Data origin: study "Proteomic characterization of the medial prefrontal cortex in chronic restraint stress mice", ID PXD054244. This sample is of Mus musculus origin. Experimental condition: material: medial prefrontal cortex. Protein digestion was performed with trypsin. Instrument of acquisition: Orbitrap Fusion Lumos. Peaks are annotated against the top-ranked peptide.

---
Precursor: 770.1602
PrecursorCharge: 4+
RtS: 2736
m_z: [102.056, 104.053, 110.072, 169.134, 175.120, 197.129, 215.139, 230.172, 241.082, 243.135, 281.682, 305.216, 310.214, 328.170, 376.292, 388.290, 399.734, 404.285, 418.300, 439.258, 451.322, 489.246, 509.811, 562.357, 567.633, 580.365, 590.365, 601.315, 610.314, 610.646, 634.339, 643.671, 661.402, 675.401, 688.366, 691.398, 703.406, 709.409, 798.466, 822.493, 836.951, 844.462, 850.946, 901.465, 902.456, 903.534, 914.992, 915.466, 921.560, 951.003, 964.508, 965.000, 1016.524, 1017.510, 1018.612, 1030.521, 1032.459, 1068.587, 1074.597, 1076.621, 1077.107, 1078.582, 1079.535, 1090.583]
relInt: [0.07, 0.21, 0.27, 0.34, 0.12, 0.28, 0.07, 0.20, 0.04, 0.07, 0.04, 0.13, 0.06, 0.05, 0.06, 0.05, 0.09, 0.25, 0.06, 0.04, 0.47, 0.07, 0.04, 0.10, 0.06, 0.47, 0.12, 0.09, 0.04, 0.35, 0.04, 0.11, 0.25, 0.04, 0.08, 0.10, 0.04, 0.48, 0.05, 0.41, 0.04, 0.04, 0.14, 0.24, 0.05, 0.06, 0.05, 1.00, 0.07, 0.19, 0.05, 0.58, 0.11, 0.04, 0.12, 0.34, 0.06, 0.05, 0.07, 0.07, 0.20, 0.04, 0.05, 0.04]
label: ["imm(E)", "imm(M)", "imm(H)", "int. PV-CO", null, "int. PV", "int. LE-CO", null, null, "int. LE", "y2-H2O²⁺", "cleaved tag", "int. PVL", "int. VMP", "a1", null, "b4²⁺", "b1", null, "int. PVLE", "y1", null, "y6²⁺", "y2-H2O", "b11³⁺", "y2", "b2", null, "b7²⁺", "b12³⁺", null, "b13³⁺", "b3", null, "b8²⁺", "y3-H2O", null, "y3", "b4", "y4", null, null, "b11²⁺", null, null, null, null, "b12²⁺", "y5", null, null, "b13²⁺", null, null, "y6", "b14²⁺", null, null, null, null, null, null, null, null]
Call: [TMTpro]-VWAHYEERPVEEVMPVLEEK[TMTpro] (strong, 90%)
PTMs: a TMTpro tag on the N-terminus and a TMTpro tag on K20 | Elemental formula: C128[13C]14H219N29[15N]4O40S | Calculated monoisotopic mass: 3076.6189 Da | Bond coverage: 15 of 19 | Source protein: Staphylococcal nuclease domain-containing protein 1 (Snd1, Q78PY7) | Organism: Mus musculus | Order not shown by the fragments: Y5-E7, P9-E11